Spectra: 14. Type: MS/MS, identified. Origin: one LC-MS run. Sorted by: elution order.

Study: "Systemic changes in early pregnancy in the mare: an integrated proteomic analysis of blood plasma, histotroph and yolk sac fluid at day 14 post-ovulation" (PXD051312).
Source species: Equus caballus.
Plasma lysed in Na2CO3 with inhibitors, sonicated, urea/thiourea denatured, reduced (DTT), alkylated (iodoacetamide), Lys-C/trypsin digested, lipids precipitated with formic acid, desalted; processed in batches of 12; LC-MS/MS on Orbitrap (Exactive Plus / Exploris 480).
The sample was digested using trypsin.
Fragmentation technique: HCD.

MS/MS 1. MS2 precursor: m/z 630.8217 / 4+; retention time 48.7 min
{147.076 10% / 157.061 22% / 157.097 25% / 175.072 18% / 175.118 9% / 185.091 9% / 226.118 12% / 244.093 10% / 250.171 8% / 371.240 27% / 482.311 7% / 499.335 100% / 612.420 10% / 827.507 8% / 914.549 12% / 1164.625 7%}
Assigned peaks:
499.335 → y4
250.171 → y4++
612.420 → y5 +L
827.507 → y7 +NT
914.549 → y8 +S
1164.625 → y10 +SY
175.072 → b2 +SS
482.311 → y4-NH3
157.061 → b2-H2O
244.093 → b3-H2O
147.076 → a2
157.097 → int SP-CO
185.091 → int SP
226.118 → int PQ
Best candidate: SSSPPQSQNKLSDSYSNTLPVRK - 0.90
Molecular formula: C106H174N32O39 | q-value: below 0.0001 | Species: Equus caballus

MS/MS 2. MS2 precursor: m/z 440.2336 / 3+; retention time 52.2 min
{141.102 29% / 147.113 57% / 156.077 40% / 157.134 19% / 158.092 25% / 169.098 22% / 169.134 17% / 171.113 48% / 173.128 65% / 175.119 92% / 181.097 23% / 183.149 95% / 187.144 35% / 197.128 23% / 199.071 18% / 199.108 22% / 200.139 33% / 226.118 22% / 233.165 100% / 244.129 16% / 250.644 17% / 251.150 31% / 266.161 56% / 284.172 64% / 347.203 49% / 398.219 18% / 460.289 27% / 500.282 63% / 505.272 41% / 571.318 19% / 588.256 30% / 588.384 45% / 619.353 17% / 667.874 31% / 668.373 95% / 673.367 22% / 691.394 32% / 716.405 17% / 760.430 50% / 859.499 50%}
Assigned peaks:
175.119 → y1 +R
505.272 → y5
588.256 → b5
158.092 → y1-NH3
Best candidate: MANRDLLSSVGR - 0.90
Molecular formula: C53H95N19O18S | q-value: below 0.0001 | Species: Equus caballus
Looks chimeric with: MPTPPSYKVGDKIATR (4+), giving y3 347.203, y4 460.289, y5 588.384, y7 760.430, y8 859.499

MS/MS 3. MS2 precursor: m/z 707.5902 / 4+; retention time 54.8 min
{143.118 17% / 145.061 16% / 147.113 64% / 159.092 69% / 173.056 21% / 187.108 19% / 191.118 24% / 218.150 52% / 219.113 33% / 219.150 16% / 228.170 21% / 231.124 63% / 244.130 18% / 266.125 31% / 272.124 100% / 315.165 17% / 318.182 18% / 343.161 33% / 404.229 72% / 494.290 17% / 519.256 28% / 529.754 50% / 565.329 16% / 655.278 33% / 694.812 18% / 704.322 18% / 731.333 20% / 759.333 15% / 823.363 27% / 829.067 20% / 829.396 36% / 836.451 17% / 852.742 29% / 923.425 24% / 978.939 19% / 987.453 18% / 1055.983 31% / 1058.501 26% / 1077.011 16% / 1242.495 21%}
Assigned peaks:
147.113 → y1 +K
218.150 → y2 +A
404.229 → y3 +W
519.256 → y4 +D
731.333 → y6 +PD
1058.501 → y9 +GRN
529.754 → y9++
694.812 → y12++ +NTD
823.363 → y14++ +EQ
923.425 → y16++ +TV
987.453 → y17++ +Q
1055.983 → y18++ +H
704.322 → y18+++
829.067 → y21+++ +FVK
852.742 → y22+++ +A
173.056 → b2 +GD
272.124 → b3 +V
343.161 → b4 +A
978.939 → y17-NH3++
145.061 → a2
244.130 → a3
315.165 → a4
191.118 → int AF-CO
219.113 → int AF
228.170 → int VK
266.125 → int HQ
318.182 → int VAF
159.092 → W immonium
829.396 → y21+++ M+1
Best candidate: GDVAFVKHQTVEQNTDGRNPDDWAK - 0.99
Molecular formula: C121H183N37O42 | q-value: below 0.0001 | Species: Equus caballus

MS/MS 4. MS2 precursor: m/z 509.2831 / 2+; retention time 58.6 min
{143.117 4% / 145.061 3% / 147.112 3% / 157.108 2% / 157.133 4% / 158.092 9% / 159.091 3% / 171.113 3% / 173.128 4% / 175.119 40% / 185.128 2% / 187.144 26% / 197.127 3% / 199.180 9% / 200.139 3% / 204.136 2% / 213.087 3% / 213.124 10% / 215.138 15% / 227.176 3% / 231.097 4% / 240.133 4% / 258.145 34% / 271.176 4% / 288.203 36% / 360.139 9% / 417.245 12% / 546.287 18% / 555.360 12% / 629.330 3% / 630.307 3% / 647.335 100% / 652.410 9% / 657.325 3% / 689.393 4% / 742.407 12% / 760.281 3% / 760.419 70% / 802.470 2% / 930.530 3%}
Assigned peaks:
175.119 → y1 +R
288.203 → y2 +I
417.245 → y3 +E
546.287 → y4 +E
647.335 → y5 +T
760.419 → y6 +L
930.530 → y8 +GL
145.061 → b2 +SG
258.145 → b3 +L
157.108 → y1-H2O
158.092 → y1-NH3
271.176 → y2-NH3
629.330 → y5-H2O
630.307 → y5-NH3
742.407 → y6-H2O
240.133 → b3-H2O
143.117 → int GL-CO
171.113 → int GL
187.144 → int LT-CO
197.127 → int LT-H2O
199.180 → int LL-CO
213.087 → int TE-H2O
215.138 → int LT
227.176 → int LL
231.097 → int TE
360.139 → int TEE
Best candidate: SGLLTEEIR - 0.99
Molecular formula: C43H76N12O16 | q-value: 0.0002 | Species: Equus caballus

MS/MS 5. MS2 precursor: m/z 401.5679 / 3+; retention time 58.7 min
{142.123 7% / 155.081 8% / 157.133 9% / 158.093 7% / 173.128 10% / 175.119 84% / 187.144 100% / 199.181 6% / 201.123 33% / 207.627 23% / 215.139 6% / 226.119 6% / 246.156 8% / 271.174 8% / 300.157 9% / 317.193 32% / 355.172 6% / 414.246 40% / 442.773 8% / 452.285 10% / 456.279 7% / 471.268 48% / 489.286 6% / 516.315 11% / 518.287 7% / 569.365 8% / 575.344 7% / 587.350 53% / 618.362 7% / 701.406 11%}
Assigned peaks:
175.119 → y1 +R
246.156 → y2 +A
317.193 → y3 +A
414.246 → y4 +P
207.627 → y4++
471.268 → y5 +G
569.365 → b5
158.093 → y1-NH3
452.285 → b4-H2O
201.123 → a2
155.081 → int GP
226.119 → int GPA
Best candidate: DIKLVYGPAAR - 0.99
Molecular formula: C55H91N15O15 | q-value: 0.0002 | Species: Equus caballus

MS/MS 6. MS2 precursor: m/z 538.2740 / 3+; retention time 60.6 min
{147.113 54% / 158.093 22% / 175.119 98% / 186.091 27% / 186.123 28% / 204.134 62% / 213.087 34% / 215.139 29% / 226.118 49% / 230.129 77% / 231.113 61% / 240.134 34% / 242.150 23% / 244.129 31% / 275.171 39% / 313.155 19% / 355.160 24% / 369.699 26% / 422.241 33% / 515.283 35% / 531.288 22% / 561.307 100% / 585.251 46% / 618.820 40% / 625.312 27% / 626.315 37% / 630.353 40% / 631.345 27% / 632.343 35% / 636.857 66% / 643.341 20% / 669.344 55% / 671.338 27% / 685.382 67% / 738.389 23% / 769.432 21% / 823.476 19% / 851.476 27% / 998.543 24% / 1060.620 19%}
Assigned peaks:
175.119 → y1 +R
531.288 → y4 +QVE
630.353 → y5 +V
561.307 → y9++
618.820 → y10++ +D
669.344 → y11++ +T
158.093 → y1-NH3
769.432 → y6-NH3
Best candidate: QFTDSTFRVQVER - 0.99
Molecular formula: C70H109N21O23 | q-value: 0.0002 | Species: Equus caballus
Looks chimeric with: IQDKEGIPPDQQRLIFAGK (4+), giving y1 147.113, y2 204.134, b2 242.150, y3 275.171, y4 422.241, b6 671.338, y9 1060.620

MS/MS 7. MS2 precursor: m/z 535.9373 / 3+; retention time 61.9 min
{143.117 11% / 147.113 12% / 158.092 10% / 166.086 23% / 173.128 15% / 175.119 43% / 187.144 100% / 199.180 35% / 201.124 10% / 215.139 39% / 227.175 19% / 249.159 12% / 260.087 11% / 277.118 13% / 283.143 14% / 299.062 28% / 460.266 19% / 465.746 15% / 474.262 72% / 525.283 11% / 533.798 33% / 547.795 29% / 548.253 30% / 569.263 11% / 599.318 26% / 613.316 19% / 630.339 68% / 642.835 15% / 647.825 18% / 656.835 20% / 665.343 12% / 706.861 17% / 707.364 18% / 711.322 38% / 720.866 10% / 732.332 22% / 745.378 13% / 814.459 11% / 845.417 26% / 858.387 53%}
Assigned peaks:
166.086 → y1 +F
474.262 → b8++
547.795 → b9++ +F
613.316 → b10++ +M
656.835 → b11++ +S
720.866 → b12++ +Q
277.118 → y2-NH3
465.746 → b8-NH3++
647.825 → b11-H2O++
Best candidate: RLESARPHFMSQF - 0.90
Molecular formula: C71H108N22O19S | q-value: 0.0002 | Species: Equus caballus

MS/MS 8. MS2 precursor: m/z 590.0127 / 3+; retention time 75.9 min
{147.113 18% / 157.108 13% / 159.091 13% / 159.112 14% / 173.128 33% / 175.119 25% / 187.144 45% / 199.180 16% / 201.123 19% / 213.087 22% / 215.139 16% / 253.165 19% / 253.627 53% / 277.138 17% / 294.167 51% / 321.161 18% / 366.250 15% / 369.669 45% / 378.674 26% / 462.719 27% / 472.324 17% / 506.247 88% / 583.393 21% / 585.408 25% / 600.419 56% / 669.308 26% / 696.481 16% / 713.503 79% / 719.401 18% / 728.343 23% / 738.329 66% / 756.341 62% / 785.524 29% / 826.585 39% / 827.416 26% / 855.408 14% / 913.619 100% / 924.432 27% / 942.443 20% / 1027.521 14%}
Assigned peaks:
147.113 → y1 +K
600.419 → y5
713.503 → y6 +L
826.585 → y7 +L
913.619 → y8 +S
294.167 → b2 +RH
506.247 → b4 +PD
253.627 → b4++
669.308 → b5 +Y
756.341 → b6 +S
378.674 → b6++
855.408 → b7 +V
942.443 → b8 +S
719.401 → b12++
201.123 → y2-NH3
583.393 → y5-NH3
696.481 → y6-NH3
277.138 → b2-NH3
738.329 → b6-H2O
369.669 → b6-H2O++
924.432 → b8-H2O
462.719 → b8-H2O++
728.343 → a6
827.416 → a7
213.087 → int PD
Best candidate: RHPDYSVSLLLRIAK - 0.99
Molecular formula: C80H134N24O21 | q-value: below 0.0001 | Species: Equus caballus

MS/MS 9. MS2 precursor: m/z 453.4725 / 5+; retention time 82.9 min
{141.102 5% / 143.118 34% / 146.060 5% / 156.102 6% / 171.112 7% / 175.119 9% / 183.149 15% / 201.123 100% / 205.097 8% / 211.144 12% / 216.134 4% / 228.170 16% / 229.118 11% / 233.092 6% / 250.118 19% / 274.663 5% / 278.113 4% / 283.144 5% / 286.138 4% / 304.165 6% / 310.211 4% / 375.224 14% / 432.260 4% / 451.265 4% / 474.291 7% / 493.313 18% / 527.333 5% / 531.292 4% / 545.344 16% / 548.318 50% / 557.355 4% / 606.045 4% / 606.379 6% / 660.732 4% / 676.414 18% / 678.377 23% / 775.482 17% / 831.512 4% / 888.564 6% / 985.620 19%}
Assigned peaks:
175.119 → y1 +R
451.265 → y3 +YL
548.318 → y4 +P
274.663 → y4++
676.414 → y5 +K
775.482 → y6 +V
888.564 → y7 +L
985.620 → y8 +P
493.313 → y8++
606.045 → y15+++
171.112 → b2 +AV
531.292 → y4-NH3
143.118 → a2
310.211 → int PLV
606.379 → y15+++ M+1
Best candidate: AVNYFSKVKQLPLVKPYLR - 0.99
Molecular formula: C109H175N27O25 | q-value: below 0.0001

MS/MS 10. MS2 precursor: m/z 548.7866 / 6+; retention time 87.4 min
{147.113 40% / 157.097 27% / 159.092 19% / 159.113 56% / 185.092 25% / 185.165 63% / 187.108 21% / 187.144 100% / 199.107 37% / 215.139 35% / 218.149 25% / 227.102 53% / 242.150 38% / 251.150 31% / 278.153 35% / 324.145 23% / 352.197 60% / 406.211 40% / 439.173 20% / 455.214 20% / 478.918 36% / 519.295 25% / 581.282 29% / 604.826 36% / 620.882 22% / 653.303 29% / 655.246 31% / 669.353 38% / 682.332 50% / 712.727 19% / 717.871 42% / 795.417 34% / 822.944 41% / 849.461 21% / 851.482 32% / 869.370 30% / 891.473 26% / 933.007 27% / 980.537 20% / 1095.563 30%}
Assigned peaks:
147.113 → y1 +K
218.149 → y2 +A
406.211 → y4 +GM
519.295 → y5 +L
620.882 → y12++
822.944 → y16++
891.473 → y17++ +H
712.727 → y20+++ +LQL
215.139 → b2 +TL
352.197 → b3 +H
653.303 → b5 +WD
869.370 → b7 +TD
187.144 → a2
439.173 → int HWD
159.092 → W immonium
Best candidate: TLHWDTDPSVLQLHSDSDLGRGPIKLGMAK - 0.90
Molecular formula: C144H231N41O45S | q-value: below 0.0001 | Species: Equus caballus

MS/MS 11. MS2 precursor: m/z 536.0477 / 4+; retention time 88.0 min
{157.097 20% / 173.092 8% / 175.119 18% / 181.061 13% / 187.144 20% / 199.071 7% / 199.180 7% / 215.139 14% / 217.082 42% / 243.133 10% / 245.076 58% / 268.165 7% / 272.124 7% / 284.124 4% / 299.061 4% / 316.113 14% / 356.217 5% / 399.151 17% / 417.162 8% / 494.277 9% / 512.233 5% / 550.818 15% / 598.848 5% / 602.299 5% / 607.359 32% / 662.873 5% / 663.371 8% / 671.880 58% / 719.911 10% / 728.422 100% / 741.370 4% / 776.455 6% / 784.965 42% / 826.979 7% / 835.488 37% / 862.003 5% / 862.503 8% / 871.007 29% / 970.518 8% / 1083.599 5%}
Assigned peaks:
175.119 → y1 +R
602.299 → y5
494.277 → y8++ +TKR
550.818 → y9++ +L
607.359 → y10++ +I
671.880 → y11++ +E
728.422 → y12++ +I
784.965 → y13++ +I
835.488 → y14++ +T
871.007 → y15++ +A
157.097 → b2 +GV
272.124 → b3 +D
741.370 → y6-NH3
970.518 → y8-NH3
1083.599 → y9-NH3
598.848 → y10-NH3++
662.873 → y11-H2O++
663.371 → y11-NH3++
719.911 → y12-NH3++
776.455 → y13-NH3++
826.979 → y14-NH3++
862.003 → y15-H2O++
173.092 → int AT
187.144 → int TI-CO
215.139 → int TI
217.082 → int DE-CO
243.133 → int IE
245.076 → int DE
316.113 → int DEA
356.217 → int IIE
417.162 → int DEAT
862.503 → y15-H2O++ M+1
Best candidate: GVDEATIIEILTKRNNAQR - 0.99
Molecular formula: C90H157N29O31 | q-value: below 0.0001

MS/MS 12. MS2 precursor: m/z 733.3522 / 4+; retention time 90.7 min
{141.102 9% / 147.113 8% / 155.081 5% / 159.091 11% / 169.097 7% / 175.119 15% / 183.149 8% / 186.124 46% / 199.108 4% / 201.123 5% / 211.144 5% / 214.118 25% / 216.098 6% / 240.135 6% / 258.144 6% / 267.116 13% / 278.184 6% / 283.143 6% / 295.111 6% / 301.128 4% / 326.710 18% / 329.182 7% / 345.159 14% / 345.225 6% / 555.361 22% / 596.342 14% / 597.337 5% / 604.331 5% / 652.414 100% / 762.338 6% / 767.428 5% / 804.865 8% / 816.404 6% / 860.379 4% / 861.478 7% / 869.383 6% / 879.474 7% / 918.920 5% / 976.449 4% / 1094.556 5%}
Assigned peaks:
147.113 → y1 +K
604.331 → y5
804.865 → y13++
869.383 → y14++ +E
918.920 → y15++ +V
329.182 → b3 +KAE
596.342 → b6 +PLG
879.474 → b8 +PW
1094.556 → b10 +SQ
258.144 → y2-NH3
860.379 → y14-H2O++
159.091 → W immonium
Best candidate: KAEPLGPWSQVEGMEDWEKESELQK - 0.90
Molecular formula: C129H196N32O44S | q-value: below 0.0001 | Species: Equus caballus

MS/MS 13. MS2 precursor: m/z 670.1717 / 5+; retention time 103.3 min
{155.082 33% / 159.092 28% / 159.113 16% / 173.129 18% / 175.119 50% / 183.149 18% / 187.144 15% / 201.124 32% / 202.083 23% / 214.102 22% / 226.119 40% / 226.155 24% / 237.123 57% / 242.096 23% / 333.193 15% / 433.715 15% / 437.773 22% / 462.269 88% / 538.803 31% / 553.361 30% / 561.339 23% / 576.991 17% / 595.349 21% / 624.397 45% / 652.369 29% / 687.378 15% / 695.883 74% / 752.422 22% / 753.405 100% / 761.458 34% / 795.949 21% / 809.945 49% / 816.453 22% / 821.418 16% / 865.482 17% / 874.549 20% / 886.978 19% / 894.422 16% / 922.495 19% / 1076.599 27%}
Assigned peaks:
175.119 → y1 +R
553.361 → y4 +HKL
624.397 → y5 +A
761.458 → y6 +H
874.549 → y7 +L
437.773 → y7++
1076.599 → y9 +SD
538.803 → y9++
595.349 → y10++ +L
652.369 → y11++ +N
752.422 → y13++ +LS
816.453 → y15++ +GA
576.991 → y16+++ +P
695.883 → b14++
753.405 → b15++ +D
809.945 → b16++ +L
886.978 → b18++ +PG
922.495 → b19++ +A
687.378 → b14-NH3++
155.082 → int PG
173.129 → int LS-CO
201.124 → int LS
202.083 → int SN
226.119 → int PGA
Best candidate: KVGDALTLAVGHLDDLPGALSNLSDLHAHKLR - 0.90
Molecular formula: C147H244N44O45 | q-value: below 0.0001

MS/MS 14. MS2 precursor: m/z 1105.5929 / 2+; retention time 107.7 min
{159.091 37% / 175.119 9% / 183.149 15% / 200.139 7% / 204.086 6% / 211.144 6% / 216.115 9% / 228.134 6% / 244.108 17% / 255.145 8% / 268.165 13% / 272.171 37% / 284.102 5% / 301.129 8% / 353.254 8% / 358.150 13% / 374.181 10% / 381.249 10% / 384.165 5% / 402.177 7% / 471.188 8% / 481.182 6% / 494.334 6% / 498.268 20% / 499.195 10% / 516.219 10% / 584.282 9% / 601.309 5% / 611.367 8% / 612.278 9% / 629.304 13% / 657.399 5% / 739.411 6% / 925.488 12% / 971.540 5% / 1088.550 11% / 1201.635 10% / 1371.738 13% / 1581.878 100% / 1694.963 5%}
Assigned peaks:
175.119 → y1 +R
272.171 → y2 +P
498.268 → y4 +PE
739.411 → y6 +QL
925.488 → y7 +W
1088.550 → y8 +Y
1201.635 → y9 +L
1371.738 → y11 +GL
1581.878 → y13 +PI
1694.963 → y14 +I
402.177 → b4
516.219 → b5 +N
629.304 → b6 +I
255.145 → y2-NH3
384.165 → b4-H2O
499.195 → b5-NH3
612.278 → b6-NH3
374.181 → a4
601.309 → a6
183.149 → int IP-CO
200.139 → int NI-CO
211.144 → int IP
216.115 → int GW-CO
228.134 → int NI
244.108 → int GW
268.165 → int PIG
301.129 → int WN
358.150 → int GWN
381.249 → int IPIG
494.334 → int PIGLL
657.399 → int PIGLLY
159.091 → W immonium
Best candidate: SAGWNIPIGLLYWQLPEPR - 0.99
Molecular formula: C106H156N26O26 | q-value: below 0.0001